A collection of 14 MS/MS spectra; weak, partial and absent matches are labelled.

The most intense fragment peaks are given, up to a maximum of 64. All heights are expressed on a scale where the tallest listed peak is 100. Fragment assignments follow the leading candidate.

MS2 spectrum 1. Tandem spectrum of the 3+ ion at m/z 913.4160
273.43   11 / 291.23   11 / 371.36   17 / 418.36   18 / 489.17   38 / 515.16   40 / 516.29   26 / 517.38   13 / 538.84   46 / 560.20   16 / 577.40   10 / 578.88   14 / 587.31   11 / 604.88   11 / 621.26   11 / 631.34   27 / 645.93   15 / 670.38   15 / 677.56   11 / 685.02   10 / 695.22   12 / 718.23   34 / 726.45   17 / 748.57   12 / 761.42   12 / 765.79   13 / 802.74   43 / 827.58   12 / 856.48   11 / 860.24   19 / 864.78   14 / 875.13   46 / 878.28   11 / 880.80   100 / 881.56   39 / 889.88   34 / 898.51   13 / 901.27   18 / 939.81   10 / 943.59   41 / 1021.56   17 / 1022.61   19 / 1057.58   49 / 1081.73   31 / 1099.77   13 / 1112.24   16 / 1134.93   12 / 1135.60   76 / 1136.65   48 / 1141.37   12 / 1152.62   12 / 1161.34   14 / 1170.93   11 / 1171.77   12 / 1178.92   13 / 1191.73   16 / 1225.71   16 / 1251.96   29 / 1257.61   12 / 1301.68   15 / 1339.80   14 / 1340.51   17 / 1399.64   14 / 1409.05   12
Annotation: {"y4": 418.36, "y5 +A": 489.17, "y6 +A": 560.20, "y7 +A": 631.34, "y10 +PSQ": 943.59, "y11 +N": 1057.58, "y14 +PAN": 1339.80, "y14^2": 670.38, "y16^2 +PS[Phospho]": 802.74, "b9": 1021.56, "b10 +N": 1135.60, "b12 +PS[Phospho]": 1399.64, "b22^2": 1161.34, "b23^2 +E": 1225.71, "b12-H3PO4": 1301.68, "b22-H3PO4^2": 1112.24, "precursor-H3PO4^3": 880.80, "b10+i": 1136.65}
Suggested sequence: [TMT6plex]-SASTATGTDNPS[Phospho]PANNPSQAAAEGGR
Probability: 98%
Molecular formula: C103[13C]4H174N34[15N]O47P
Precursor error: +4.3 ppm

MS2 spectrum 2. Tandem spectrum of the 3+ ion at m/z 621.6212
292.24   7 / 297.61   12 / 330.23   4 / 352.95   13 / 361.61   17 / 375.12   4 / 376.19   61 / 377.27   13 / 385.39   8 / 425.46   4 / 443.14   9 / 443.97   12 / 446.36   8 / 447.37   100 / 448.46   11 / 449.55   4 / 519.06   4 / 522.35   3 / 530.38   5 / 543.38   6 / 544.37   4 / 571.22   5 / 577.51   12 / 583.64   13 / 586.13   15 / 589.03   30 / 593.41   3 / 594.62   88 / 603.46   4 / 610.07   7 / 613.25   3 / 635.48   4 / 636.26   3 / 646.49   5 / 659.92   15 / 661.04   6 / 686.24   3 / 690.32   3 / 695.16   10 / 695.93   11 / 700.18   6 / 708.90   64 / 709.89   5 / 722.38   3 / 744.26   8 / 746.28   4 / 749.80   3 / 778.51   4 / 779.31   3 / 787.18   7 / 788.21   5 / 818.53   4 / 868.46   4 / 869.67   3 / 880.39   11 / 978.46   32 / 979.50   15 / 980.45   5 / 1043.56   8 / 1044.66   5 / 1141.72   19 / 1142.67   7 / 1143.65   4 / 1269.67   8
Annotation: {"y1 +K[TMT6plex]": 376.19, "y2 +A": 447.37, "y3 +M[Oxidation]": 594.62, "y3^2": 297.61, "y4 +Q": 722.38, "y5^2 +Y": 443.14, "b6": 978.46, "b7 +Y": 1141.72, "b8 +Q": 1269.67, "b8^2": 635.48, "b9^2 +M[Oxidation]": 708.90, "y3-NH3": 577.51, "b6-H3PO4": 880.39, "b7-H3PO4": 1043.56, "b7-H3PO4^2": 522.35, "b8-H3PO4^2": 586.13, "b9-H3PO4^2": 659.92, "y10-H3PO4^2 or b10-H3PO4^2": 695.16, "precursor-H3PO4^3": 589.03, "y2+i": 448.46, "b6+i": 979.50, "b7-H3PO4+i": 1044.66, "b7+i": 1142.67}
Suggested sequence: [TMT6plex]-FFDS[Phospho]GDYQM[Oxidation]AK[TMT6plex]
Probability: 99%
Molecular formula: C75[13C]8H122N15[15N]2O27PS
Precursor error: +2.9 ppm

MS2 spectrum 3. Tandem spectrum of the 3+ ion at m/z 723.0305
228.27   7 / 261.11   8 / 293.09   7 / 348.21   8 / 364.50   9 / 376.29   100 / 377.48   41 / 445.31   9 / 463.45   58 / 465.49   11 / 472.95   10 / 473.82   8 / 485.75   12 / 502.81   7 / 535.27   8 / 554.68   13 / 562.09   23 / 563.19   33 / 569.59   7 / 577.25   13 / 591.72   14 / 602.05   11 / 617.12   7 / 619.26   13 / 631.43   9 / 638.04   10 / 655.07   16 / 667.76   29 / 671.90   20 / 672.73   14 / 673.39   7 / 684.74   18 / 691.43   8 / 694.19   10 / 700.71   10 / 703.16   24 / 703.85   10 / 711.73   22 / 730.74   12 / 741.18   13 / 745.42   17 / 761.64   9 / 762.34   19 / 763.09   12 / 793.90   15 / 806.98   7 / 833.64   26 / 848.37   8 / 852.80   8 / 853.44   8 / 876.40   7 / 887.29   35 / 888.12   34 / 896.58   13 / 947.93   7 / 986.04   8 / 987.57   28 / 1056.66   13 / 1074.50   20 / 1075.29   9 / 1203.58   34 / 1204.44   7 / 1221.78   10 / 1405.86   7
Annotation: {"y1 +K[TMT6plex]": 376.29, "y2 +S": 463.45, "y5 +GNQ": 762.34, "y6 +A": 833.64, "b7": 987.57, "b8 +S": 1074.50, "b9 +F": 1221.78, "b10^2 +I": 667.76, "b11 +A": 1405.86, "b15^2": 896.58, "b8-H2O": 1056.66, "b9-H2O": 1203.58, "b10-H3PO4^2": 619.26, "b9-H2O+i": 1204.44}
Suggested sequence: [TMT6plex]-SS[Phospho]STSDLSFIAGNQSK[TMT6plex]
Probability: 30%
Alternative assignments: [TMT6plex]-SSS[Phospho]TSDLSFIAGNQSK[TMT6plex] (25%); [TMT6plex]-SSSTS[Phospho]DLSFIAGNQSK[TMT6plex] (15%); [TMT6plex]-S[Phospho]SSTSDLSFIAGNQSK[TMT6plex] (15%)
The site of the modification is ambiguous.

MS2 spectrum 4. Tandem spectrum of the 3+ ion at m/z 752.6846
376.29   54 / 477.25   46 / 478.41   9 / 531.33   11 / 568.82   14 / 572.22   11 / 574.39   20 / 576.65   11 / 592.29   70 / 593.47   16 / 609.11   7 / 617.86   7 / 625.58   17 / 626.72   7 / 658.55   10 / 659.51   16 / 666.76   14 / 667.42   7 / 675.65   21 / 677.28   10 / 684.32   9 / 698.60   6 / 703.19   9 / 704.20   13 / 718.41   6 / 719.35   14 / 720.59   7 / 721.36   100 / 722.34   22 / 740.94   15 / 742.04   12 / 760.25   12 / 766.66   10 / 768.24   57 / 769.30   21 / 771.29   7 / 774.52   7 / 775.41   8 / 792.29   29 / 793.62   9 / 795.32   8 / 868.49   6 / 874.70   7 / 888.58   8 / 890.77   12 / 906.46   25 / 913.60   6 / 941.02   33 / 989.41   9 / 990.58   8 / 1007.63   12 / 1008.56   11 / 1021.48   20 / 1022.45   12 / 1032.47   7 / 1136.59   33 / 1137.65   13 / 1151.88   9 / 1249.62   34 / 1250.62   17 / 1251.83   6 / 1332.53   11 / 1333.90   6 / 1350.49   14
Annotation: {"y1 +K[TMT6plex]": 376.29, "y2 +T": 477.25, "y3 +D": 592.29, "y4 +E": 721.36, "y5 +A": 792.29, "y6 +N": 906.46, "y7 +T": 1007.63, "b7": 1021.48, "b8 +D": 1136.59, "b8^2": 568.82, "b9 +L": 1249.62, "b9^2": 625.58, "b10 +T": 1350.49, "b10^2": 675.65, "b12^2 +NA": 768.24, "b14^2 +ED": 890.77, "b15^2 +T": 941.02, "y3-H2O": 574.39, "y5-H2O": 774.52, "y5-NH3": 775.41, "y6-H2O": 888.58, "y7-H2O": 989.41, "b9-H3PO4^2": 576.65, "b10-H2O": 1332.53, "b10-H2O^2": 666.76, "b12-H3PO4^2": 719.35, "y2+i": 478.41, "y3+i": 593.47, "y4+i": 722.34, "b7+i": 1022.45, "b8+i": 1137.65, "b9+i": 1250.62}
Suggested sequence: [TMT6plex]-SS[Phospho]SSSFEDLTNAEDTK[TMT6plex]
Probability: 20%
Alternative assignments: [TMT6plex]-SSSS[Phospho]SFEDLTNAEDTK[TMT6plex] (20%); [TMT6plex]-SSS[Phospho]SSFEDLTNAEDTK[TMT6plex] (20%); [TMT6plex]-SSSSS[Phospho]FEDLTNAEDTK[TMT6plex] (15%); none of these (25%)
The site of the modification is ambiguous.

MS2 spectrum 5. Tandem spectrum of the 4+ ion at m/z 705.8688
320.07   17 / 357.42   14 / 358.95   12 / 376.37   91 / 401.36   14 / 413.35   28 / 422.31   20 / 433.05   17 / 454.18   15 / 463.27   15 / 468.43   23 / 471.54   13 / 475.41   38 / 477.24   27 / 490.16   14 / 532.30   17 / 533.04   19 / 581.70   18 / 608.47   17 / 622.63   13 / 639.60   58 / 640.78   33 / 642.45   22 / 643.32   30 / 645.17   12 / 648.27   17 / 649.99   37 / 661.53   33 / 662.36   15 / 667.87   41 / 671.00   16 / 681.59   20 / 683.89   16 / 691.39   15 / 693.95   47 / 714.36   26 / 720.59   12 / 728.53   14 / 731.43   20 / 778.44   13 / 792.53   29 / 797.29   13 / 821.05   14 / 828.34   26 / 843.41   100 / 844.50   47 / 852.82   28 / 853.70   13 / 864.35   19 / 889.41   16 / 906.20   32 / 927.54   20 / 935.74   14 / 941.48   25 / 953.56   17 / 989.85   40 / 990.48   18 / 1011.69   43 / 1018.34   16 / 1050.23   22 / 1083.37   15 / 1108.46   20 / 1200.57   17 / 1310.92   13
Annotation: {"y1 +K[TMT6plex]": 376.37, "y2 +V": 475.41, "y3 +G": 532.30, "y12^2": 720.59, "y18^2": 989.85, "b4": 643.32, "b5 +A": 714.36, "b6 +E": 843.41, "b8 +PA": 1011.69, "b9 +P": 1108.46, "b12^2 +SVS": 691.39, "y8-H3PO4": 953.56, "precursor-H3PO4^4": 681.59, "b6+i": 844.50}
Suggested sequence: [TMT6plex]-ELGNAEPAPSVSSTTVSS[Phospho]PPAGVK[TMT6plex]
Probability: 60%
Alternative assignments: [TMT6plex]-ELGNAEPAPSVSSTTVS[Phospho]SPPAGVK[TMT6plex] (20%); [TMT6plex]-ELGNAEPAPSVSS[Phospho]TTVSSPPAGVK[TMT6plex] (5%); none of these (15%)
The site of the modification is ambiguous.

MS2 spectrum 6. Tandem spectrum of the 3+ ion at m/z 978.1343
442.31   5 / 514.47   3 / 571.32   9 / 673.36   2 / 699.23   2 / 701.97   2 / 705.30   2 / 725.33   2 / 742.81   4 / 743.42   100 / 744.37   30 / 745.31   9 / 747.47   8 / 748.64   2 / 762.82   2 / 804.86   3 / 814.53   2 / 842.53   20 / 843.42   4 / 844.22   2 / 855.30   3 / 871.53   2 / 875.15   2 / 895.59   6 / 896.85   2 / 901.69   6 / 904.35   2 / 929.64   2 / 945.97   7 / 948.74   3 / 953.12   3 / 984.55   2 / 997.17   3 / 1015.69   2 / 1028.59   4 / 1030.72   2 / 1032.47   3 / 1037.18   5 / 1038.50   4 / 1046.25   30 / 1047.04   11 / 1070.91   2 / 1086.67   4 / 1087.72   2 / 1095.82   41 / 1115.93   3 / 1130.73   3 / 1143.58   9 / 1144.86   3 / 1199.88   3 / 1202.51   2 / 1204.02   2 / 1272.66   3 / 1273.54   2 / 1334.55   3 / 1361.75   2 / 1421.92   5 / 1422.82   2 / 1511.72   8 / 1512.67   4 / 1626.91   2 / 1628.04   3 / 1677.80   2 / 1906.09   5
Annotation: {"y6": 743.42, "y7 +V": 842.53, "y8 +W": 1028.59, "y9 +D": 1143.58, "b2 +[TMT6plex]-VI": 442.31, "b3 +E": 571.32, "b7": 901.69, "b8 +N": 1015.69, "b9 +D": 1130.73, "b12 +S[Phospho]TI": 1511.72, "b13 +D": 1626.91, "b14^2 +Y": 895.59, "b15^2 +D": 953.12, "b16^2 +W": 1046.25, "b17^2 +V": 1095.82, "b20^2 +PQE": 1272.66, "y6-H2O": 725.33, "b12-H2O^2": 747.47, "b13-H2O^2": 804.86, "b16-H3PO4^2": 997.17, "b17-H2O^2": 1086.67, "y6+i": 744.37, "y7+i": 843.42, "b12+i": 1512.67, "b13+i": 1628.04}
Suggested sequence: [TMT6plex]-VIETGTANDS[Phospho]TIDYDWVPQETLR
Probability: 80%
Alternative assignments: [TMT6plex]-VIETGTANDST[Phospho]IDYDWVPQETLR (15%)
The site of the modification is ambiguous.

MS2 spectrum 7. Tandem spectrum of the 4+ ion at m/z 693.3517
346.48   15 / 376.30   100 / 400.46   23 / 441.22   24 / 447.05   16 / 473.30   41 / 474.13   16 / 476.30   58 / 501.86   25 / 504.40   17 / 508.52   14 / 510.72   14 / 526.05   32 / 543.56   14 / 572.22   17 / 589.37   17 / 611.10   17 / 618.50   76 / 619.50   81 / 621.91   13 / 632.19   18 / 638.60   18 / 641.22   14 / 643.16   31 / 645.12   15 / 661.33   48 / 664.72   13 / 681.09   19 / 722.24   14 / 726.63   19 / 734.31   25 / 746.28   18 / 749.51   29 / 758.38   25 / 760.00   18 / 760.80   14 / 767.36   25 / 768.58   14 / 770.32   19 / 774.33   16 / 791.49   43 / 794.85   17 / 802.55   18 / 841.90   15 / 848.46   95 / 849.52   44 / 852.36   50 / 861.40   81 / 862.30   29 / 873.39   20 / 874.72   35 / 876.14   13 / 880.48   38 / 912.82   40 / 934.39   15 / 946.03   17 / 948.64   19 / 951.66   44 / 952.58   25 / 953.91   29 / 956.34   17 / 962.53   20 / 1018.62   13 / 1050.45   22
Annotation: {"y1 +K[TMT6plex]": 376.30, "y2 +Q": 504.40, "y3 +D": 619.50, "y4 +D": 734.31, "y5 +G": 791.49, "y6 +G": 848.46, "y8 +AV": 1018.62, "y15^2": 861.40, "y17^2 +AV": 946.03, "b5": 767.36, "b6 +I": 880.48, "b7 +A": 951.66, "b12^2": 726.63, "b16^2": 912.82, "y6+i": 849.52, "b7+i": 952.58}
Suggested sequence: [TMT6plex]-YEASSIAVNADTSDVAVGGDDQK[TMT6plex]
Probability: 99%
Molecular formula: C111[13C]8H190N28[15N]2O45
Precursor error: +2.4 ppm

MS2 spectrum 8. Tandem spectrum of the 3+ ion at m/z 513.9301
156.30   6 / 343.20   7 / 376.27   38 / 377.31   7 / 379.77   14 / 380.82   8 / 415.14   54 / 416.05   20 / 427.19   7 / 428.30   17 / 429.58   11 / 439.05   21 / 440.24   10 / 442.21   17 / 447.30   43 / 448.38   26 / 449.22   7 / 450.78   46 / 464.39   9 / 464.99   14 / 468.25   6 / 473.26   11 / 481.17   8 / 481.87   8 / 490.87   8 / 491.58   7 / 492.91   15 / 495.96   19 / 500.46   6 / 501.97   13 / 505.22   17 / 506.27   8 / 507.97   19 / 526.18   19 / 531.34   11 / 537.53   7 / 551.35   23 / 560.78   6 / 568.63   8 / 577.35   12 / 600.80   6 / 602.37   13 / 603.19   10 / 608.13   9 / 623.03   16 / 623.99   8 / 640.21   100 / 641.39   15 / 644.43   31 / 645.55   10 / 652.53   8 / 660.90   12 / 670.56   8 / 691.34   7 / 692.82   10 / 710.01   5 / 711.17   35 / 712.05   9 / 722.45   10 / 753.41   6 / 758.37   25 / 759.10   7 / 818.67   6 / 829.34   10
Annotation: {"y3 +S[Phospho]PR": 439.05, "y4 +S": 526.18, "y5 +N": 640.21, "y6 +A": 711.17, "y9^2 +LNA": 505.22, "b1 +[TMT6plex]-I": 343.20, "b3 +ST": 531.34, "b4 +L": 644.43, "b5 +N": 758.37, "b6^2 +A": 415.14, "b7^2 +A": 450.78, "b9^2 +NS": 551.35, "y5+i": 641.39, "b4+i": 645.55, "y6+i": 712.05}
Suggested sequence: [TMT6plex]-ISTLNAANSS[Phospho]PR
Probability: 95%
Molecular formula: C58[13C]4H108N18[15N]O24P
Precursor error: +1.8 ppm

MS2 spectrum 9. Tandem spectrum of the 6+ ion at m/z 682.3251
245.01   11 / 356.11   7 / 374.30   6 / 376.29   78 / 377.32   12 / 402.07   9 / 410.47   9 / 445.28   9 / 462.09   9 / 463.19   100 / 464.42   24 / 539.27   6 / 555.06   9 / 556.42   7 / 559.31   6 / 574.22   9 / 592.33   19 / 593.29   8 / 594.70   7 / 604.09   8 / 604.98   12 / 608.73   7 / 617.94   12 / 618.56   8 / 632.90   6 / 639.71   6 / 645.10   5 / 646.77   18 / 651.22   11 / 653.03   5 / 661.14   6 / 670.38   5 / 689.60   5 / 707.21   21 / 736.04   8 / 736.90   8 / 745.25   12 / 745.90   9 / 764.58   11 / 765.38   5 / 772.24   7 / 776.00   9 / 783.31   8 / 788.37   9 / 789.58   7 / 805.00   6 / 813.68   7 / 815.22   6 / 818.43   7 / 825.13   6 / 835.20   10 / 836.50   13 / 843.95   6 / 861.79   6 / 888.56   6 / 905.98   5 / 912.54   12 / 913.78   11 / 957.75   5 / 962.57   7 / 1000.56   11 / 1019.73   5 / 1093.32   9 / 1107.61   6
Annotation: {"y1 +K[TMT6plex]": 376.29, "y2 +S": 463.19, "y3 +E": 592.33, "y4 +D": 707.21, "y5 +E": 836.50, "y8 +AAE": 1107.61, "y12^2": 745.25, "y15^2 +QSA": 888.56, "b11^2": 835.20, "b14^2 +EDS": 1000.56, "y2-H2O": 445.28, "y3-H2O": 574.22, "y5-H2O": 818.43, "b6-H3PO4": 788.37, "b8-H2O or b16^2": 1093.32, "y1+i": 377.32, "y3+i": 593.29}
Suggested sequence: [TMT6plex]-TTGETS[Phospho]PQAEK[TMT6plex]EDSANEQSADPAVAAEEDESK[TMT6plex]
Probability: 60%
Alternative assignments: [TMT6plex]-TTGETSPQAEK[TMT6plex]EDS[Phospho]ANEQSADPAVAAEEDESK[TMT6plex] (10%); [TMT6plex]-TTGET[Phospho]SPQAEK[TMT6plex]EDSANEQSADPAVAAEEDESK[TMT6plex] (10%); [TMT6plex]-TTGETSPQAEK[TMT6plex]EDSANEQS[Phospho]ADPAVAAEEDESK[TMT6plex] (5%); none of these (15%)
The site of the modification is ambiguous.

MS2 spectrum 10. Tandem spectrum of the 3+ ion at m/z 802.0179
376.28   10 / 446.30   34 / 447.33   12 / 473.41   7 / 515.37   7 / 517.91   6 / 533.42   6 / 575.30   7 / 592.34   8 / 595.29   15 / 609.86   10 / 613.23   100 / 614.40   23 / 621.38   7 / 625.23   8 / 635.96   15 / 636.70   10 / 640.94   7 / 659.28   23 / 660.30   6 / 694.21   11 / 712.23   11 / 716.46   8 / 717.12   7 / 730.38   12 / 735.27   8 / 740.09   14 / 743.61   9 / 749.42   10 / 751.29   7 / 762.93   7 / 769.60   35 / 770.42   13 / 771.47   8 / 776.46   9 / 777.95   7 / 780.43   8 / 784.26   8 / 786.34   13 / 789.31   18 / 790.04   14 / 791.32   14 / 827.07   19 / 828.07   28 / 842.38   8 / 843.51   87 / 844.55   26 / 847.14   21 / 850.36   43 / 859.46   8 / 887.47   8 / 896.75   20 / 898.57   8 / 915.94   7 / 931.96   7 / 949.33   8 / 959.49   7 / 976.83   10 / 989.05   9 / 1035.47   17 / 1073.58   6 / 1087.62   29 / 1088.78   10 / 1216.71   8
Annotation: {"y4": 446.30, "y5 +S[Phospho]": 613.23, "y6 +V": 712.23, "b5": 730.38, "b6 +I": 843.51, "b8 +DE": 1087.62, "b9 +E": 1216.71, "b11^2 +M[Oxidation]D": 740.09, "b13^2 +VD": 847.14, "b14^2 +V": 896.75, "y5-H3PO4": 515.37, "y6-H2O": 694.21, "b12-H2O^2": 780.43, "b14-H2O^2": 887.47, "b4 or y11^2": 659.28, "precursor-H3PO4^3": 769.60, "y4+i": 447.33, "b6+i": 844.55, "b8+i": 1088.78}
Suggested sequence: [TMT6plex]-NSLDAIDEEM[Oxidation]DVDVS[Phospho]PSSR
Probability: 75%
Alternative assignments: [TMT6plex]-NSLDAIDEEM[Oxidation]DVDVSPS[Phospho]SR (15%); [TMT6plex]-NSLDAIDEEM[Oxidation]DVDVSPSS[Phospho]R (5%)
The site of the modification is ambiguous.

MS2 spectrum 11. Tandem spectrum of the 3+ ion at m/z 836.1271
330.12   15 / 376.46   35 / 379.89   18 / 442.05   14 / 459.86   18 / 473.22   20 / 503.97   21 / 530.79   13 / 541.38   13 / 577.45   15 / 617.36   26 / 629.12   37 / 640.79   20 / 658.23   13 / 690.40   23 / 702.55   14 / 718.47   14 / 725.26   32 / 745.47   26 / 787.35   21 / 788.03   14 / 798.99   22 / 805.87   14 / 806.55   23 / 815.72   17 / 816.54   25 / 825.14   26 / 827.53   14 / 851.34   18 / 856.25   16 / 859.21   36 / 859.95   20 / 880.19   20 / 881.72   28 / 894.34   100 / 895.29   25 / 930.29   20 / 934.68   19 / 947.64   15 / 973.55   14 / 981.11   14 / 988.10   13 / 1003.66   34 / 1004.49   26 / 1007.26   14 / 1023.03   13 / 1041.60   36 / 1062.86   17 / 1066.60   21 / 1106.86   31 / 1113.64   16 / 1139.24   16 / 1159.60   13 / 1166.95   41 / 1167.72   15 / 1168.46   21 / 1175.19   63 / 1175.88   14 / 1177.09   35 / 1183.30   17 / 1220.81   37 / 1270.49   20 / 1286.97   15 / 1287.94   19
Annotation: {"y1 +K[TMT6plex]": 376.46, "y4 +SNK[TMT6plex]": 934.68, "y6 +TA": 1106.86, "y7 +N": 1220.81, "y12^2": 881.72, "b4": 617.36, "b5 +Q": 745.47, "b7 +NN": 973.55}
Suggested sequence: [TMT6plex]-QTASQNNNAQNTASNK[TMT6plex]K[TMT6plex]
Probability: 99%
Molecular formula: C94[13C]12H179N30[15N]3O36
Precursor error: +3.6 ppm

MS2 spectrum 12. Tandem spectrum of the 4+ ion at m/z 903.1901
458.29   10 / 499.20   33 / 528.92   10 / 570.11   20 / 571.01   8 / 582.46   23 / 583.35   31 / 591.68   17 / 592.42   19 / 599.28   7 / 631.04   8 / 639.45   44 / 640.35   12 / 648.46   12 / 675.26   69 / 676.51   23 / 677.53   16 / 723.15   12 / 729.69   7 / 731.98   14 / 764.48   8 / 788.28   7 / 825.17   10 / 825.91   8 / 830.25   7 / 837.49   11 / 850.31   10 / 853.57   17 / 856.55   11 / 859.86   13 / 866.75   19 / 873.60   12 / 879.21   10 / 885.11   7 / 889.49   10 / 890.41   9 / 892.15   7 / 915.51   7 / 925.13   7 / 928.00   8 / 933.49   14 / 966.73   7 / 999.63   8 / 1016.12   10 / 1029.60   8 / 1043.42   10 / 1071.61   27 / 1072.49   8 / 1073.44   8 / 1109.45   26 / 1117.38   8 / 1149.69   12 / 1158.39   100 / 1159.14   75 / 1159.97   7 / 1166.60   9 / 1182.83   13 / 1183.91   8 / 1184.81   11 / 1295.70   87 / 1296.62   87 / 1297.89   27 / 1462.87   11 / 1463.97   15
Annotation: {"y7": 675.26, "y8 +I": 788.28, "y12": 1166.60, "y16": 1462.87, "y16^2": 731.98, "y18^2 +SV": 825.17, "y19^2 +P": 873.60, "y25^2": 1158.39, "b10": 1295.70, "y14-H3PO4^2": 599.28, "y22-H3PO4^2": 966.73, "y11 or y24^2": 1109.45, "b10+i": 1296.62}
Suggested sequence: [TMT6plex]-YEEAGSTNTLPTSNVAPSVPAAGGGS[Phospho]PIPSGTASR
Probability: 85%
Alternative assignments: none of these (15%)
Molecular formula: C147[13C]4H243N41[15N]O58P
Precursor error: +3.2 ppm

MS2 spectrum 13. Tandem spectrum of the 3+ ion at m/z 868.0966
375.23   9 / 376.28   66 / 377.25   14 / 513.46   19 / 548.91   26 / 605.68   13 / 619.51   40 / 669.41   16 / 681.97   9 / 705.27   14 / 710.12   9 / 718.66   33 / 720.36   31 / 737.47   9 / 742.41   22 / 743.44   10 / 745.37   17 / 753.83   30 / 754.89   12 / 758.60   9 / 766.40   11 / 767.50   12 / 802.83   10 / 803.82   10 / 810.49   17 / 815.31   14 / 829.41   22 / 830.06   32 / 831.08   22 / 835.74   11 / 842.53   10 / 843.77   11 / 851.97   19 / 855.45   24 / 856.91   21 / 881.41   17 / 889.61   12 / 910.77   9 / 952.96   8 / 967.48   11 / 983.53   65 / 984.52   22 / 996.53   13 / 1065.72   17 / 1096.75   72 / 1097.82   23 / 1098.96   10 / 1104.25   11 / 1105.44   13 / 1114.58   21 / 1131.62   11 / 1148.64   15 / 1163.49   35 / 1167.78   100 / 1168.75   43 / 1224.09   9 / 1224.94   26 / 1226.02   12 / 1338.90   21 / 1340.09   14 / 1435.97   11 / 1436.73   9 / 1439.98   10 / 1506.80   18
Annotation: {"y1 +K[TMT6plex]": 376.28, "y3 +GW": 619.51, "y4 +M[Oxidation]": 766.40, "y5 +D": 881.41, "y6 +D": 996.53, "y7 +S[Phospho]": 1163.49, "y10^2 +GNT": 718.66, "y11 +A": 1506.80, "y11^2": 753.83, "y12^2 +I": 810.49, "b3 +[TMT6plex]-GII": 513.46, "b5 +ND": 742.41, "b6 +L": 855.45, "b8 +QI": 1096.75, "b9 +A": 1167.78, "b10 +G": 1224.94, "b11 +N": 1338.90, "b12 +T": 1439.98, "b12^2": 720.36, "b7 or b16-H2O^2": 983.53, "precursor-H3PO4^3": 835.74, "y1+i": 377.25, "b5+i": 743.44, "b8+i": 1097.82, "b9+i": 1168.75, "b10+i": 1226.02, "b11+i": 1340.09}
Suggested sequence: [TMT6plex]-GIINDLQIAGNTS[Phospho]DDM[Oxidation]GWK[TMT6plex]
Probability: 95%
Molecular formula: C103[13C]8H179N26[15N]2O39PS
Precursor error: +4.9 ppm

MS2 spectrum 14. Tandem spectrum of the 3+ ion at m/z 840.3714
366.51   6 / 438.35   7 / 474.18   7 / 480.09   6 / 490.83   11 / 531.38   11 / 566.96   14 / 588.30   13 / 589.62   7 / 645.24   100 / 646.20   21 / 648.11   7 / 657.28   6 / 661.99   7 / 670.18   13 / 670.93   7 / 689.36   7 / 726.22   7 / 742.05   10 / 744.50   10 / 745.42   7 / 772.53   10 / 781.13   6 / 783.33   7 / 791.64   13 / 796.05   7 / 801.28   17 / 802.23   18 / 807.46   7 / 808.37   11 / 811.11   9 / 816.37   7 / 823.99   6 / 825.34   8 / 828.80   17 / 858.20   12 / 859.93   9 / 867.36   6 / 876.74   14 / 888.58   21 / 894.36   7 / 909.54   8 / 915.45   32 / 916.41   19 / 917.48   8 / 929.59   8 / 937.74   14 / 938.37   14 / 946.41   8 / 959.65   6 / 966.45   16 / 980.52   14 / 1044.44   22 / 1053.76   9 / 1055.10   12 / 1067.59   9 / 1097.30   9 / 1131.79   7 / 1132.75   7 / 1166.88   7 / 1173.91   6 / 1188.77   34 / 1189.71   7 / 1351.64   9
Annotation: {"y6": 474.18, "y7 +G": 531.38, "y8 +G": 588.30, "y9 +G": 645.24, "y10 +V": 744.50, "y11 +G": 801.28, "y12 +G": 858.20, "y13 +G": 915.45, "y14 +E": 1044.44, "y16 +GS": 1188.77, "y17 +Y": 1351.64, "y21^2": 876.74, "b2 +[TMT6plex]-AH": 438.35, "b6": 980.52, "b6^2": 490.83, "b7 +S": 1067.59, "b14^2": 859.93, "b15^2 +G": 888.58, "b16^2 +V": 937.74, "b17^2 +G": 966.45, "y11-H2O": 783.33, "b11-H3PO4^2": 689.36, "b14-H3PO4^2": 811.11, "b18-H3PO4^2": 946.41, "y9+i": 646.20, "y13+i": 916.41, "y16+i": 1189.71}
Suggested sequence: [TMT6plex]-AHYS[Phospho]PDSTYGSEGGGVGGGGGGGAR
Probability: 80%
Alternative assignments: none of these (20%)

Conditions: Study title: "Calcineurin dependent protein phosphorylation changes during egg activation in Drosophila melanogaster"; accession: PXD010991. The sample was taken from Drosophila melanogaster. The sample: material: mature oocytes and activated unfertilized eggs (mixed in TMT set); extract: global proteome (high-pH reversed-phase fractions combined); mixed conditions: control and calcineurin-perturbed germline, oocyte and activated egg. Digest: trypsin. The peptides were measured on Orbitrap Fusion. Fragment m/z values are accurate only to about 0.5.